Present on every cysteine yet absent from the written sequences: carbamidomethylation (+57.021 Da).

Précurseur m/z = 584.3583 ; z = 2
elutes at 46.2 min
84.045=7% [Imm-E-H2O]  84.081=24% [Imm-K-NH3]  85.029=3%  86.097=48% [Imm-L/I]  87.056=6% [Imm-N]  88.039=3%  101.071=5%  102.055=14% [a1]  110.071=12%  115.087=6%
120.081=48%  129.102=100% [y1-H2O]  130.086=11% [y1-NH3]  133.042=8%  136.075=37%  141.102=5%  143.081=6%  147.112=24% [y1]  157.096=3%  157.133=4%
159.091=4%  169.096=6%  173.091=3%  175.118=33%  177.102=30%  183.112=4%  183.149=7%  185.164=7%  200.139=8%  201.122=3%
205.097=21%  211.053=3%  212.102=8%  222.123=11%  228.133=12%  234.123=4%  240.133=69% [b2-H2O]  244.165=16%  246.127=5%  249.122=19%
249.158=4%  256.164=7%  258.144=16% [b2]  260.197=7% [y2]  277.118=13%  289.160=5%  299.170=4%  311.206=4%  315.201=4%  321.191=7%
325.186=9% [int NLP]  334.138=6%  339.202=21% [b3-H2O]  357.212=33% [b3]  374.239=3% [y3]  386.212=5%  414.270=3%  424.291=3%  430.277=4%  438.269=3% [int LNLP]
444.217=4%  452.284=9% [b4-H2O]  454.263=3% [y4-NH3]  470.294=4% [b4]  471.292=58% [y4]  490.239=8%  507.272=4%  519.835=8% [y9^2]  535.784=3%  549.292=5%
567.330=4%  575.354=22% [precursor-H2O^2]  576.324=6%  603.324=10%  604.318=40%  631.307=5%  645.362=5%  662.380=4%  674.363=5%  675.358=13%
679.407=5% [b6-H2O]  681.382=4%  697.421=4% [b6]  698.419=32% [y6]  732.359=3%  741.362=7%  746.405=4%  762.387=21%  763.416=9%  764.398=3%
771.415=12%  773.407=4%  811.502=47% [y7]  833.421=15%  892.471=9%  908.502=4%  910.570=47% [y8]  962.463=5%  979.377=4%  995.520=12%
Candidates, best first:
* EKVLNLPNIK 99%
Modified residues: none | Elemental formula: C53H94N14O15 | Calculated monoisotopic mass: 1166.7023 Da | Intensity explained: 49% | Backbone bonds with an ion: 8 of 9 | Species: Nasonia vitripennis | Stretches of unproven order: N5-L6

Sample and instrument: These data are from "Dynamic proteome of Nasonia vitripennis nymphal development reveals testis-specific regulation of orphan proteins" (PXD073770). The sample under study is from Nasonia vitripennis. Cleaved with trypsin. The experiment used Q Exactive HF as its mass spectrometer.